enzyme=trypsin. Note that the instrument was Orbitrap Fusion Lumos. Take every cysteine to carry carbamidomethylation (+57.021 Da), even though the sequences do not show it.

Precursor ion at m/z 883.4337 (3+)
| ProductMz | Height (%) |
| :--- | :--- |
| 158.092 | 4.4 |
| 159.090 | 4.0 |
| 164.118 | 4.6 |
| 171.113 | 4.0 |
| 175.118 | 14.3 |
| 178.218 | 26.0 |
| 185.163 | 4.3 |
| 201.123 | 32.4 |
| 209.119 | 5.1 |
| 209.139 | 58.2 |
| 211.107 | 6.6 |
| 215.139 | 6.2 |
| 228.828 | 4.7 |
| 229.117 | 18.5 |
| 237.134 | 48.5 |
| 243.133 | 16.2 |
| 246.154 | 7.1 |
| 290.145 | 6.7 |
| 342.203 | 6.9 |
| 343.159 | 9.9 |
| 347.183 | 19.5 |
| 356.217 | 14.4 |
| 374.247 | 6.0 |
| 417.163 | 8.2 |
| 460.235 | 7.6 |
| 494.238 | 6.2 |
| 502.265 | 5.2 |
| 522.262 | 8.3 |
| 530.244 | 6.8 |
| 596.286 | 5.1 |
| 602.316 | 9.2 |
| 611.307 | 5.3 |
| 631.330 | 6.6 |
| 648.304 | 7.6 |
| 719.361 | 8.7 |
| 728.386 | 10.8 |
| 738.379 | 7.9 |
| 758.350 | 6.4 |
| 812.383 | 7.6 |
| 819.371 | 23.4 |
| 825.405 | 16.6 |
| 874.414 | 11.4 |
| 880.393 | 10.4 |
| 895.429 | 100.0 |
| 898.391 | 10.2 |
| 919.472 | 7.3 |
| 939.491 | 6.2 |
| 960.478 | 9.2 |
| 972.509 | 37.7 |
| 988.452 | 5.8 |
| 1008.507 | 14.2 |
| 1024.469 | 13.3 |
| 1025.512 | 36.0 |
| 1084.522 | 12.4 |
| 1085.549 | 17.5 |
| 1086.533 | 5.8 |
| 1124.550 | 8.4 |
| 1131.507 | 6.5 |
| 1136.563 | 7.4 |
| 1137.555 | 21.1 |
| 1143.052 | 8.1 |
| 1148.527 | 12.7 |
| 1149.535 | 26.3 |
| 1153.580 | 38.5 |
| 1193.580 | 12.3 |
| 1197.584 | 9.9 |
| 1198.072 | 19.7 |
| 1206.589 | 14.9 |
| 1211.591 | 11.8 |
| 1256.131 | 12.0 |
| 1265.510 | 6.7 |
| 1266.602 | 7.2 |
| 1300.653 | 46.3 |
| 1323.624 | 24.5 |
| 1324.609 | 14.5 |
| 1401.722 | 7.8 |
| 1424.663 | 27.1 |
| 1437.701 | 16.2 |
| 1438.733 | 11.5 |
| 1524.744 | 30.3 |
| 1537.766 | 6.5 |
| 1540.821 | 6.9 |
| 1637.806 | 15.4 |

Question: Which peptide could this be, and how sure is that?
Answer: HVQETTDSILSHFQSLSYSLAER 0.99

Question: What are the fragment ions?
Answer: a2 at 209.14, b2 at 237.13, y11 at 1300.65, y10 at 1153.58, y9 at 1025.51, internal SI at 201.12, y13 at 1524.74, b20^2 at 1137.56, y21-NH3^2 at 1198.07, b3-H2O at 347.18, y7 at 825.41, y12 at 1437.70, y14 at 1637.81, y21^2 at 1206.59, y1 at 175.12, y9-NH3 at 1008.51, b11-H2O at 1193.58, y22^2 at 1256.13, b11 at 1211.59, b8-H2O at 880.39, b8 at 898.39, y21-H2O^2 at 1197.58, y12^2 at 719.36, b10 at 1124.55, y6 at 738.38, b14^2 at 812.38, y10-NH3 at 1136.56, y16^2 at 919.47, b4 at 494.24, y1-NH3 at 158.09

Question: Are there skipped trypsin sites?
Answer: Zero missed sites.

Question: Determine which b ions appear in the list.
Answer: b2, b4, b8, b10, b11, b14 and b20.

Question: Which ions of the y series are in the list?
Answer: y1, y6, y7, y9, y10, y11, y12, y13, y14, y16, y21 and y22.

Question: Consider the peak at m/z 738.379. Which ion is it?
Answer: Peak m/z 738.379 -> y6: the last 6 residues (YSLAER), charge 1+.